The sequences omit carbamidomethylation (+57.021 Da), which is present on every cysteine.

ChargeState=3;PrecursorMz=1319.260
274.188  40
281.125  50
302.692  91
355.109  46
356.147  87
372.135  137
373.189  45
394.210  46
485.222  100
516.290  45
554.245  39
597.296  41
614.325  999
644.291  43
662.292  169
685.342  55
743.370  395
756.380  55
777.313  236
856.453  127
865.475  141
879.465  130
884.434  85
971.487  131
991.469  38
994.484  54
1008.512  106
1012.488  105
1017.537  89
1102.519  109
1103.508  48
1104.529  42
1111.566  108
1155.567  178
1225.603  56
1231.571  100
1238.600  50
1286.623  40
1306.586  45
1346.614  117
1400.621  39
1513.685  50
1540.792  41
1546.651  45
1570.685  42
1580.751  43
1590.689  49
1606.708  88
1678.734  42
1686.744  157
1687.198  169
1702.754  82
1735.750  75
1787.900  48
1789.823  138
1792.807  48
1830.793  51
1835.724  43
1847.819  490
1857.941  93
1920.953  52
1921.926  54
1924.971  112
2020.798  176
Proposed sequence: EELAELAQQVNPEEIQLGEDEDEDEMDLEPNEVR at M+1, 0.90
Mods: none
Formula: C163H256N42O70S
Intensity explained: 43%
Bonds covered: 17 of 33
Organism: Homo sapiens
Peak annotations:
274.188,y2
614.325,y5
743.370,y6
856.453,y7
971.487,y8
1102.519,y9
1231.571,y10
1346.614,y11
1590.689,y13
2020.798,y17
685.342,b6
756.380,b7
884.434,b8
1012.488,b9
1111.566,b10
1225.603,b11
1580.751,b14
597.296,y5-NH3
554.245,b5-H2O
994.484,b9-H2O
356.147,int(PEE)

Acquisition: Organism of origin: Homo sapiens. The sample: strain: OVISE; material: cultured cells; genotype: ARID1A mutant with tet-inducible wild-type ARID1A; treatment: doxycycline (ARID1A induction); dose: 1 µg/ml; time: 96 h; medium: RPMI 1640 with 10% fetal calf serum. The proteins underwent trypsin digestion. The method of fragmentation was HCD.